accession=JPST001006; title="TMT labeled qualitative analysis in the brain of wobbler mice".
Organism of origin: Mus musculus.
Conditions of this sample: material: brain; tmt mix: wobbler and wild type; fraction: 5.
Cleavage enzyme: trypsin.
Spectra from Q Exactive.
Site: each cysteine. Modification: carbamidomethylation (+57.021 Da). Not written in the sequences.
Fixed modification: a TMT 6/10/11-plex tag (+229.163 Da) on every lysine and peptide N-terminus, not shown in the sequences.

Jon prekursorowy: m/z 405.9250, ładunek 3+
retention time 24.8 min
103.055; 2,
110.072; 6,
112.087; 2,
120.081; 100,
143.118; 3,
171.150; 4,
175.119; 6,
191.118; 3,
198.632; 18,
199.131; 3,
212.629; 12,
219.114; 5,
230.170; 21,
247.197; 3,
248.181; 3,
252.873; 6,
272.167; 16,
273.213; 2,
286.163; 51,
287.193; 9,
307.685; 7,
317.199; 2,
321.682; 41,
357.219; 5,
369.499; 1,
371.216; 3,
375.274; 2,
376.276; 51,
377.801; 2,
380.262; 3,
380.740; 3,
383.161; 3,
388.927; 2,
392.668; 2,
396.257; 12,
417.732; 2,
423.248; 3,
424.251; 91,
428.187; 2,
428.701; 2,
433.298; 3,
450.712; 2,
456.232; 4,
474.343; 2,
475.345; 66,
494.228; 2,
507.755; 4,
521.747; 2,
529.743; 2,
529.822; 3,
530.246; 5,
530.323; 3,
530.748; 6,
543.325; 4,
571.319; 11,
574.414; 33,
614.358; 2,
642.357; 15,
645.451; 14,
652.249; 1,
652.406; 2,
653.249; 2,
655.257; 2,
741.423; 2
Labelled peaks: 376.276 y1, 475.345 y2, 574.414 y3, 645.451 y4, 287.193 b1, 424.251 b2, 212.629 b2 2+, 571.319 b3, 286.163 b3 2+, 642.357 b4, 321.682 b4 2+, 741.423 b5, 371.216 b5 2+, 396.257 a2, 543.325 a3, 614.358 a4, 191.118 internal-FA-CO, 219.114 internal-FA, 110.072 immonium H, 120.081 immonium F, 230.170 intact tag
Potential peptides:
  GHFAVVK (high, 99%)
Modified residues: only the fixed ones | Formula: C52[13C]8H96N12[15N]2O12 | Calculated mass: 1214.7541 Da | Error: -0.8 ppm | Share of listed intensity explained: 78% | Bond coverage: 6 of 6 | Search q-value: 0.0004 | Observed mass: 1214.753 Da | Residues whose order the peaks leave open: none